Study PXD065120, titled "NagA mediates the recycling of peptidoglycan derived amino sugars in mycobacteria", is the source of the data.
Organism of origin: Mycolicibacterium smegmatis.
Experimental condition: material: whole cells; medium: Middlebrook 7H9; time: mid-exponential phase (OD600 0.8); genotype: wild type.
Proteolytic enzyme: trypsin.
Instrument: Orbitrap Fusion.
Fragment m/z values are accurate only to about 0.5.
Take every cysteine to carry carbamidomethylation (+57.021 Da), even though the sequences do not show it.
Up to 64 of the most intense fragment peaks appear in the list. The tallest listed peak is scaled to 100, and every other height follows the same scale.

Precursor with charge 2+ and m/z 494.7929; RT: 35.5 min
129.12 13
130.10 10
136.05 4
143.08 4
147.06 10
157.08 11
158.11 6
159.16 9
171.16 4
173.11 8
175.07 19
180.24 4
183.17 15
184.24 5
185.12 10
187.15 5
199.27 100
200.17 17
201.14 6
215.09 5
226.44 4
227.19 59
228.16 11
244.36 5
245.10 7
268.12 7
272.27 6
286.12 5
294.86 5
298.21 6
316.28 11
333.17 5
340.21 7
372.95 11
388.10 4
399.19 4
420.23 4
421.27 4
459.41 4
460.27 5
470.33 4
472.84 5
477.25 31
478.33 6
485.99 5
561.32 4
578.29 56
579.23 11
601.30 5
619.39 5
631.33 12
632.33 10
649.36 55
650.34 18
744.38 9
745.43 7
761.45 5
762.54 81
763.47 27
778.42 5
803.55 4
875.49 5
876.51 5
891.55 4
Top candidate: LLLATGSASR - almost certain
Modified residues: none; Elemental formula: C42H77N13O14; Monoisotopic mass: 987.5713 Da; Precursor error: -0.0 ppm; Bond coverage: 8 of 9; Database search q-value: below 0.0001; Protein match: Ferredoxin reductase (MSMEI_3512, I7FET0); Residues: 106-115
Peak assignments:
y1-H2O 157.08
y1 175.07
a2 199.27
b2 227.19
y2-NH3 245.10
y7-H2O++ or y3-NH3 316.28
y3 333.17
b3 340.21
y8-H2O++ 372.95
y4 420.23
y5-NH3 460.27
y5 477.25
y5 M+1 478.33
y6-NH3 561.32
y6 578.29
y6 M+1 579.23
y7-H2O 631.33
y7 649.36
y7 M+1 650.34
y8-H2O 744.38
y8 762.54
y8 M+1 763.47
y9 875.49